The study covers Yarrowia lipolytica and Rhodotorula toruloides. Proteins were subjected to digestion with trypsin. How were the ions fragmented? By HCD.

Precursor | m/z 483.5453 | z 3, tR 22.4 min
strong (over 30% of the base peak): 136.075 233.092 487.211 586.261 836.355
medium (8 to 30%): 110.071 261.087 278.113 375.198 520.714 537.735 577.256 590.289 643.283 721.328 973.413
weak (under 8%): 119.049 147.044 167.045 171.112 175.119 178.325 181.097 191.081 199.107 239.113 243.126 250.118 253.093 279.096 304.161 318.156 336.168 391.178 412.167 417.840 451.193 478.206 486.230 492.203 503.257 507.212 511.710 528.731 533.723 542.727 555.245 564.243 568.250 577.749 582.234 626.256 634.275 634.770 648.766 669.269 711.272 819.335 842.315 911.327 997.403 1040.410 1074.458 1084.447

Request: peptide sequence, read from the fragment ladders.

For precursor m/z 483.5453 and charge 3+: neutral mass 1447.614 Da.

y ions in order from the C-terminus, measured from water plus a proton (19.018):
y1 175.119: +156.101 = R
y2 304.161: +129.042 = E
y3 375.198: +71.037 = A
y4 503.257: +128.059 = Q
y5 590.289: +87.032 = S
y6 721.328: +131.039 = M
y7 836.355: +115.027 = D
y8 973.413: +137.058 = H
y9 1074.458: +101.045 = T
Last y ion to MH+: 374.16 = a gap, not read here

Reading, N- to C-terminus: {374.16}THDMSQAER (unresolved stretches are given as masses).

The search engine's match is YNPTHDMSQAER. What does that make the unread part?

The gap of 374.16 is YNP, calculated 374.159.
Calculated mass 1447.615 Da; observed 1447.614 Da.

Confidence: almost certain
Peak labels:
110.071: imm H
136.075: imm Y
171.112: int(PT-CO)
175.119: y1
181.097: int(PT-H2O)
199.107: int(PT)
239.113: int(TH)
243.126: y4-H2O 2+
250.118: a2
253.093: int(HD)
261.087: b2-NH3
278.113: b2
304.161: y2
318.156: int(PTH-H2O)
336.168: int(PTH)
375.198: y3
391.178: y10 3+
451.193: int(PTHD)
478.206: y8-H2O 2+
486.230: y4-NH3
487.211: y8 2+
503.257: y4
528.731: y9-H2O 2+
537.735: y9 2+
577.256: y10-H2O 2+
577.749: y10-NH3 2+
582.234: int(PTHDM)
586.261: y10 2+
590.289: y5
634.275: y11-H2O 2+
634.770: y11-NH3 2+
643.283: y11 2+
669.269: int(PTHDMS)
711.272: b6-NH3
721.328: y6
819.335: y7-NH3
836.355: y7
842.315: b7-NH3
973.413: y8
1074.458: y9